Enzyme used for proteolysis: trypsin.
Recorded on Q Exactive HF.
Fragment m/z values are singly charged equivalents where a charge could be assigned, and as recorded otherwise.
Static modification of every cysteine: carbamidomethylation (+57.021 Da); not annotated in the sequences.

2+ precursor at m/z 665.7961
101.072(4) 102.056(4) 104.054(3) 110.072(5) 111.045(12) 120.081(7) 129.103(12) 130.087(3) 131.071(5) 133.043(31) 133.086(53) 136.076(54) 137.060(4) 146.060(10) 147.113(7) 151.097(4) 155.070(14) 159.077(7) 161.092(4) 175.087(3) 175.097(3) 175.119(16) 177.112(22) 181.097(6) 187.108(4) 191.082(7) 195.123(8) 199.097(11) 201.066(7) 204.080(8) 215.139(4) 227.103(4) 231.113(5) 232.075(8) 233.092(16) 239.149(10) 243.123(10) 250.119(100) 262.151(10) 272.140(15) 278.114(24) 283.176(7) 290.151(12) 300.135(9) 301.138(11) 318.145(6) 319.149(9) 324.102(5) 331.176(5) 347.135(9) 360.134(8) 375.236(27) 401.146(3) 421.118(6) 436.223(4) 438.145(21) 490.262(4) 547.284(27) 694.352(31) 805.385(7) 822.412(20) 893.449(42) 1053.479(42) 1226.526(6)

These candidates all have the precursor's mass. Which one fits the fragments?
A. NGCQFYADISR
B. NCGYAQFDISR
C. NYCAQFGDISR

C

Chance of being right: 0.99
Peak identities: 250.119 = a2, 136.076 = immonium Y, 1053.479 = y9, 893.449 = y8, 694.352 = y6, 133.043 = immonium C(cam), 547.284 = y5, 375.236 = y3, 278.114 = b2, 438.145 = b3, 822.412 = y7, 175.119 = y1, 262.151 = y2, 204.080 = int. CA-CO, 360.134 = int. CAQ, 232.075 = int. CA, 120.081 = immonium F, 805.385 = y7-NH3, 421.118 = b3-NH3, 324.102 = int. YC, 101.072 = immonium Q, 490.262 = y4